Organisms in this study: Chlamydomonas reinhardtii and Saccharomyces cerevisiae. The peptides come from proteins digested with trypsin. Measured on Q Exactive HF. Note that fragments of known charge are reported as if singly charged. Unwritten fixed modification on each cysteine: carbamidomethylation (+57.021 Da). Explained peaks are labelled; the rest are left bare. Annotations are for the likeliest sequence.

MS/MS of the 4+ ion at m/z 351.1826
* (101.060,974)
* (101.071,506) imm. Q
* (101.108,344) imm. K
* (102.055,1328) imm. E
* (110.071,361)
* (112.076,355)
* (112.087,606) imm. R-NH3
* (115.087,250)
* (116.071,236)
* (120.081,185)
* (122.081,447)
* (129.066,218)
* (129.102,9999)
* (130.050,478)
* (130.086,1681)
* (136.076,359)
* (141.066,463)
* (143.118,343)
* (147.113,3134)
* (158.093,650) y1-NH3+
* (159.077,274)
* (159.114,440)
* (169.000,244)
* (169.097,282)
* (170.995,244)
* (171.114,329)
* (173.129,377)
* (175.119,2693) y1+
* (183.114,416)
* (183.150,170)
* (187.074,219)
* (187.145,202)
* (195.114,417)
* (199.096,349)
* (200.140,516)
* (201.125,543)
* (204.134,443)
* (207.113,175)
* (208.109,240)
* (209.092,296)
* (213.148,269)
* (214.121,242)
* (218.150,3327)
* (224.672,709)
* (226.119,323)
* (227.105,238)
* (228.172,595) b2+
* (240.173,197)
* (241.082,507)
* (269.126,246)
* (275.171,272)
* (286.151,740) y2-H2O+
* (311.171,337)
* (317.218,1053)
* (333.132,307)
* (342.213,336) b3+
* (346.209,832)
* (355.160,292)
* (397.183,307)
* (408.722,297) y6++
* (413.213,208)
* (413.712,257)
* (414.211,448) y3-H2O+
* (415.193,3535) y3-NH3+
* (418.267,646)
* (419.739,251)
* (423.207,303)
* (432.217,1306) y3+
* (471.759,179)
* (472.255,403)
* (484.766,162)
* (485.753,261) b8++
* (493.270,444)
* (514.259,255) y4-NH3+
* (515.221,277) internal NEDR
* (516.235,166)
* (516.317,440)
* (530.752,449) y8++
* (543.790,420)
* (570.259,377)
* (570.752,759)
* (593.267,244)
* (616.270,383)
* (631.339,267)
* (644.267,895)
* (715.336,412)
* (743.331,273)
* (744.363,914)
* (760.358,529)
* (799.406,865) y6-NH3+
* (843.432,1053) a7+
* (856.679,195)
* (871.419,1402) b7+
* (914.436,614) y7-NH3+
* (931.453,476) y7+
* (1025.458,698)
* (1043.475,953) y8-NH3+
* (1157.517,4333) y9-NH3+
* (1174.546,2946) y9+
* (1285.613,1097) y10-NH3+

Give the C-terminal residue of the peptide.
Arginine, i.e. R.

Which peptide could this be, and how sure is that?
VKNEDREVQER [99%]

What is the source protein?
FACT complex subunit POB3 (POB3, Q04636, Saccharomyces cerevisiae), residues 472 to 482.

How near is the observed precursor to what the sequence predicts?
Theory gives m/z 351.1825; the error is then +0.3 ppm.